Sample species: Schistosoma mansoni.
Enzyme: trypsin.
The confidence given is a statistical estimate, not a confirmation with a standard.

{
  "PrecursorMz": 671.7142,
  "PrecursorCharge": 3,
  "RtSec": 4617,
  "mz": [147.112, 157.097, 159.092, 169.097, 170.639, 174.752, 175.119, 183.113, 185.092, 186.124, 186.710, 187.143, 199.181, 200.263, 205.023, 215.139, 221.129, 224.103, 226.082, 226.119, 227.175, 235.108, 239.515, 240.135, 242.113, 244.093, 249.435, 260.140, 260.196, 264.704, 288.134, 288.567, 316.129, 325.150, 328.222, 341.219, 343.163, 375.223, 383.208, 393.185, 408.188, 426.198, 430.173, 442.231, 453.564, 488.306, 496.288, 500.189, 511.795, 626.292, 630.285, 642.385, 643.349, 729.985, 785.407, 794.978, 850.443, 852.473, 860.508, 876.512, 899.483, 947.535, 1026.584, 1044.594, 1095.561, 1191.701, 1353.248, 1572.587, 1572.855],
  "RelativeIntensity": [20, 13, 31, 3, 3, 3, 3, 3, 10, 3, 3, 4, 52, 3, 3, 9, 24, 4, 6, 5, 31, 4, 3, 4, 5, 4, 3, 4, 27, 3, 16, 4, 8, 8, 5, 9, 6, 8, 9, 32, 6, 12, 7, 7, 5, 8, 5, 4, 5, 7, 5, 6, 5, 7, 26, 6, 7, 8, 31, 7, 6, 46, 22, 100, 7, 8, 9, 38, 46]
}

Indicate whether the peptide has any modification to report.
None.

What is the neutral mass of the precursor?
Taking the proton mass 1.00728 off the m/z and then multiplying by 3 gives 2012.121 Da.

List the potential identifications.
LLLTWENVPSGTTILDLK
How sure: 0.99

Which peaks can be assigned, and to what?
y1 at 147.112; int PS-CO at 157.097; imm W at 159.092; int PS at 185.092; int LT-CO at 187.143; a2 at 199.181; int LT at 215.139; int PSG-H2O at 224.103; int EN-H2O at 226.082; b2 at 227.175; int PSG at 242.113; int EN at 244.093; int TW-CO at 260.140; y2 at 260.196; int TW at 288.134; int WE at 316.129; int ENV-H2O at 325.150; int LLT at 328.222; int ENV at 343.163; y3 at 375.223; int WEN at 430.173; y4 at 488.306; y8 at 860.508; y9 at 947.535; y10-H2O at 1026.584; y10 at 1044.594

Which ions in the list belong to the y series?
y1, y2, y3, y4, y8, y9 and y10.

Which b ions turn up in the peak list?
b2.

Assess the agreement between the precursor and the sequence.
Calc. m/z 671.7137, error +0.7 ppm.